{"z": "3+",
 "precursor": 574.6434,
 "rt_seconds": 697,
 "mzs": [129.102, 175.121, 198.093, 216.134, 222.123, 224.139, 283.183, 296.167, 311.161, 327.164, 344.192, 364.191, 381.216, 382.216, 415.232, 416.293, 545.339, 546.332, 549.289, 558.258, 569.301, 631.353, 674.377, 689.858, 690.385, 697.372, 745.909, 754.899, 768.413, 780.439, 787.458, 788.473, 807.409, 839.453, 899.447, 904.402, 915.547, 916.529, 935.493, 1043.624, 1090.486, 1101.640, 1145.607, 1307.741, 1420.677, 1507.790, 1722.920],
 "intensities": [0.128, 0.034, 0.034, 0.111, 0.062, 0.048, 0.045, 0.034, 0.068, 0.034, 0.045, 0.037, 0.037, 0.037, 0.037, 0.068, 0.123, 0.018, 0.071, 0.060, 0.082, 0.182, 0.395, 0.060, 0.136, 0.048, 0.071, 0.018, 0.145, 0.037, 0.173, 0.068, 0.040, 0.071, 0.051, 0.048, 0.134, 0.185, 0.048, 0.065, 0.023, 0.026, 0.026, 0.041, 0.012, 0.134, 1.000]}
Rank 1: SKQAYTQQIEELKR
Probability: 99%
Calculated mass: 1720.9108 Da
Precursor error: -1.4 ppm
Bond coverage: 9 of 13
Observed mass: 1720.908 Da
Order not fixed by the main ion series: S1-K2, Y5-Q7, L12-K13
Peak labels: y_1 (175.121), y_3 (416.293), y_4 (545.339), y_5 (674.377), y_6 (787.458), y_11^2 (689.858), b_2 (216.134), b_3 (344.192), b_4 (415.232), b_7 (807.409), b_3-NH3 (327.164)

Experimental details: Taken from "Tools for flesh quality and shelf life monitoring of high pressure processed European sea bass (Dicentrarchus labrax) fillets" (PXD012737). The sample under study is from Dicentrarchus labrax. The sample: run type: pooled QC. Digestion was done with trypsin. The mass spectrometer was TripleTOF 5600.